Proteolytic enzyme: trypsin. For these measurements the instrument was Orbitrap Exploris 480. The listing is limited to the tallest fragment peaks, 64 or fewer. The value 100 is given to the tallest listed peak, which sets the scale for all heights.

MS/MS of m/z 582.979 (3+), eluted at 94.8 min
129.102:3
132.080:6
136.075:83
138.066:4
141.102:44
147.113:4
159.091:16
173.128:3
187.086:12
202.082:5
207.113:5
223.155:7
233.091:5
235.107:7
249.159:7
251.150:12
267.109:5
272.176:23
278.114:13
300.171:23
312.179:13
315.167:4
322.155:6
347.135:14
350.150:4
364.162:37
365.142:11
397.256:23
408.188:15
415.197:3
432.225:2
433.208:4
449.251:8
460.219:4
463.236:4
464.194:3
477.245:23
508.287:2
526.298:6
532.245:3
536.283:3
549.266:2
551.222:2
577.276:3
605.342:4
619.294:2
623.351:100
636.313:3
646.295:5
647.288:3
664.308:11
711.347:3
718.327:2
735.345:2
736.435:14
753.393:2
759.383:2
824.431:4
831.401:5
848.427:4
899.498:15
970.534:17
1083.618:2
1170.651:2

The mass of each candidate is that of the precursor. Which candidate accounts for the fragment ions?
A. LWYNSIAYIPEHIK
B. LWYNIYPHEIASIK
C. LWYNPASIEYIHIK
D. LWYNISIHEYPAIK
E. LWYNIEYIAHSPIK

Option A, LWYNSIAYIPEHIK. How many b and y ions match? 15 for A, 5 for B, 6 for C, 6 for D and 5 for E.

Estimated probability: 0.99
Fragment matches: 129.10: y1-H2O | 136.08: Imm-Y | 147.11: y1 | 159.09: Imm-W | 202.08: int(NS) | 207.11: int(AY-CO) | 223.16: int(HI-CO) | 235.11: int(AY) | 251.15: int(HI) | 267.11: int(EH) | 272.18: a2 | 278.11: int(YN) | 300.17: b2 | 312.18: y5++ | 315.17: int(NSI) | 322.16: int(WY-CO) | 350.15: int(WY) | 364.16: int(PEH) | 397.26: y3 | 463.24: b3 | 464.19: int(WYN) | 477.25: int(IPEH) | 508.29: y4-H2O | 526.30: y4 | 551.22: int(WYNS) | 577.28: b4 | 605.34: y5-H2O | 623.35: y5 | 636.31: a5 | 646.30: b5-H2O | 647.29: b5-NH3 | 664.31: b5 | 736.44: y6 | 759.38: b6-H2O | 831.40: b7-NH3 | 848.43: b7 | 899.50: y7 | 970.53: y8 | 1083.62: y9 | 1170.65: y10